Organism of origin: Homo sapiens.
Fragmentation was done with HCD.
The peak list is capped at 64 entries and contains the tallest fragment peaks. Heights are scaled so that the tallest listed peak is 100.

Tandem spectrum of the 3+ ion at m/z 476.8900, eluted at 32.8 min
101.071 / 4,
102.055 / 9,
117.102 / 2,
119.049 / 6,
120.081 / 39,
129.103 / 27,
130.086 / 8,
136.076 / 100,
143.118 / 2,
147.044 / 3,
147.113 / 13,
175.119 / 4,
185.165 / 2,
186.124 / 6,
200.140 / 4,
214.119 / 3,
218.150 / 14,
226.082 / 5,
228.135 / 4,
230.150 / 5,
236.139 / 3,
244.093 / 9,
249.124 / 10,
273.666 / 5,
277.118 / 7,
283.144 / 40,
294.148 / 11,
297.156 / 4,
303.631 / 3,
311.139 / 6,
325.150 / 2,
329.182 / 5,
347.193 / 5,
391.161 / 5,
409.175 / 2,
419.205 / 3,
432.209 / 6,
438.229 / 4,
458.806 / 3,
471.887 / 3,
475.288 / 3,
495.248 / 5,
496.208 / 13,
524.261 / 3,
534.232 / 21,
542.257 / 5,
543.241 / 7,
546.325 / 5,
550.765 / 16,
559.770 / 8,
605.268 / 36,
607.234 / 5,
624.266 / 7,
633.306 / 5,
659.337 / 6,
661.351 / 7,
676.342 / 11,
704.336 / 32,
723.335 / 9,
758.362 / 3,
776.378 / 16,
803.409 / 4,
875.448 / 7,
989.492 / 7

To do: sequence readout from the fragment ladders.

The precursor m/z of 476.8900 at charge 3+ translates to a neutral mass of 1427.648 Da.

y series, reading in from the C-terminus, initial value water plus a proton (19.018):
y1 147.113: +128.095 = K
y2 218.150: +71.037 = A
y3 347.193: +129.043 = E
y4 475.288: +128.095 = K
y5 546.325: +71.037 = A
y6 661.351: +115.026 = D
y7 776.378: +115.027 = D
y8 875.448: +99.070 = V
y9 989.492: +114.044 = N
Remaining mass between the last y ion and MH+: 439.16 = a stretch that the mass alone does not identify

So far the sequence reads <439.16>NVDDAKEAK, with masses in place of the unread parts.

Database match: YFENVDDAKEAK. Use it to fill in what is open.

Gap 439.16 -> YFE (439.174)
Whole peptide: calculated 1427.657 Da, measured 1427.648.

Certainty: 90%
Assigned peaks: 136.08 immonium Y | 283.14 a2 | 120.08 immonium F | 129.10 y1-H2O | 776.38 y7 | 550.77 y10-H2O 2+ | 218.15 y2 | 147.11 y1 | 249.12 internal FE-CO | 102.06 immonium E | 244.09 internal EN | 130.09 y1-NH3 | 559.77 y10 2+ | 989.49 y9 | 277.12 internal FE | 661.35 y6 | 875.45 y8 | 186.12 internal NV-CO | 311.14 b2 | 391.16 internal FEN | 495.25 y9 2+ | 546.33 y5 | 226.08 internal EN-H2O | 273.67 y5 2+ | 633.31 y11 2+ | 347.19 y3 | 329.18 y3-H2O | 438.23 y8 2+ | 200.14 y2-H2O | 475.29 y4 | 758.36 y7-H2O | 214.12 internal NV